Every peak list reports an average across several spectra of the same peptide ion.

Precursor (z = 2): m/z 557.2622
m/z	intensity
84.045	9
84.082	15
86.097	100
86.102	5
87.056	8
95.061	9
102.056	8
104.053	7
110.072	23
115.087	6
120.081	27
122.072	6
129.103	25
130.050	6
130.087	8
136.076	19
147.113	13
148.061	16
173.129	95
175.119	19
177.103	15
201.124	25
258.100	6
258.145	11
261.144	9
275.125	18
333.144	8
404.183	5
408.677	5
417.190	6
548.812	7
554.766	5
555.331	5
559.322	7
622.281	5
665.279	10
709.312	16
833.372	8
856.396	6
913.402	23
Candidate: SIGFSS(+27.99)SSTGR
Estimated confidence: 30%
Also possible: SIGFSSS(+27.99)STGR (confidence 30%); SIGFSSSS(+27.99)TGR (confidence 30%); SIGFSSSST(+27.99)GR (confidence 10%)
Positional isomers that this scan does not fully resolve.
Taxon: Escherichia coli
Peak labels (top candidate):
- L/I immonium, 86.097
- F immonium, 120.081
- a2, 173.129
- y1, 175.119
- b2, 201.124
- b3, 258.145
- internal-SSTG, 333.144
- y6, 622.281
- y7, 709.312
- y9, 913.402

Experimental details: In terms of species, the sample is from Escherichia coli. Fragmentation = HCD.